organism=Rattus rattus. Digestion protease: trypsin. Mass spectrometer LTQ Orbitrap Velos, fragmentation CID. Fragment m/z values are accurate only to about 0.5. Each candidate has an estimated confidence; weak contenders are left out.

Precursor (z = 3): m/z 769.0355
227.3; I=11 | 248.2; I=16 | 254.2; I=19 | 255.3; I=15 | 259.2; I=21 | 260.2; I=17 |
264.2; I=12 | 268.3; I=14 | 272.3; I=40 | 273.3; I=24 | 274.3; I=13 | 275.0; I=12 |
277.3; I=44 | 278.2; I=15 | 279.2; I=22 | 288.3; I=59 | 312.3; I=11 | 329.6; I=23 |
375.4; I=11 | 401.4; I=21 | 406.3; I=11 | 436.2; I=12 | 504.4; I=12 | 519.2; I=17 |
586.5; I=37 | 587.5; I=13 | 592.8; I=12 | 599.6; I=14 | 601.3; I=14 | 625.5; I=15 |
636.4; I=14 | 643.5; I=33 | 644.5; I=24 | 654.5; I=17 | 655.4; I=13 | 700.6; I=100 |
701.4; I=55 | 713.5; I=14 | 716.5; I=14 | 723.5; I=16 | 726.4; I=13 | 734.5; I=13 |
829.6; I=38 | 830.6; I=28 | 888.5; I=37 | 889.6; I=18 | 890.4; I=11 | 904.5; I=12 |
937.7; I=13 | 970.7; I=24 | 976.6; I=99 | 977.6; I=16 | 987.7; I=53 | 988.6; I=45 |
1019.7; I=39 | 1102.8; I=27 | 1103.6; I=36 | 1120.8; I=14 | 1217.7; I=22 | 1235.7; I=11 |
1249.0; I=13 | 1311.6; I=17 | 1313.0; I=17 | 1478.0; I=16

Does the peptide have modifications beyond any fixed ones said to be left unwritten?
Yes, the peptide bears acetylation on the N-terminus, oxidation on M1 and oxidation on M13.

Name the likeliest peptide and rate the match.
[Acetyl]-M[Oxidation]EGQRVEVDGGIM[Oxidation]EGGGQILR (prob. 99%)

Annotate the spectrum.
y7	700.6
y9	976.6
y2	288.3
y7 13C	701.4
b8	987.7
y8	829.6
b7	888.5
y5	586.5
y6	643.5
y3	401.4
b7 13C	889.6
y9 13C	977.6
y6-H2O	625.5
y5 13C	587.5
b4	504.4

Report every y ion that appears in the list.
y2, y3, y5, y6, y7, y8 and y9.

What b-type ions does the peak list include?
b4, b7 and b8.

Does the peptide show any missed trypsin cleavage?
The missed-cleavage count is 1, with no cut after R5.